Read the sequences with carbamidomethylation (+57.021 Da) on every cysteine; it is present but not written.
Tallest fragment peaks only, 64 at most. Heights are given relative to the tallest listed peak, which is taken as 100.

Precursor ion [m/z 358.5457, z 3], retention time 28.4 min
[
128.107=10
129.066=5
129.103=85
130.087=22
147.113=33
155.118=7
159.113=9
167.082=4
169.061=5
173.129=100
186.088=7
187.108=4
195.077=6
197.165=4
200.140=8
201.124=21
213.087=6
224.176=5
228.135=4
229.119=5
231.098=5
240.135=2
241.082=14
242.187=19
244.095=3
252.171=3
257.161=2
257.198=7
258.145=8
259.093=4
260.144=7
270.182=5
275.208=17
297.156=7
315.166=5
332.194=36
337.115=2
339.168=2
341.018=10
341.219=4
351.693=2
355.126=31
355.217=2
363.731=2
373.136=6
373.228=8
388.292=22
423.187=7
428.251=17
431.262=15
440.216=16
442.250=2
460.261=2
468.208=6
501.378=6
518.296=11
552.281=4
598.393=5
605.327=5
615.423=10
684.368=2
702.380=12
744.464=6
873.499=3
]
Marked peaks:
y1-H2O 129.103
y1-NH3 130.087
y1 147.113
a2 173.129
b2 201.124
y2-H2O 257.198
y2 275.208
internal-NIL 341.219
internal-EEN-H2O 355.126
y6-H2O++ 363.731
internal-EEN 373.136
y3 388.292
y7-H2O++ 428.251
y4 501.378
y5-NH3 598.393
y5 615.423
y6 744.464
y7 873.499
Best candidate: TVEENILKK
Confidence in the match: almost certain
Modified residues: none
Molecular formula: C47H84N12O16
Precursor mass error: +2.3 ppm
Share of listed intensity explained: 55%
Bonds covered: 7 of 8
Protein's organism: Homo sapiens
Neutral mass: 1072.615 Da
Order taken from the database: T1-V2
Looks chimeric with: MKLPSSVGQK, 3+, precursor 358.87. Ions: b2 260.144, y3 332.194, b3 373.228, y4 431.262, y5 518.296, y6 605.327, y7 702.380

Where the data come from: Organism of origin: Homo sapiens. The protease here was trypsin. Precursors were fragmented using HCD.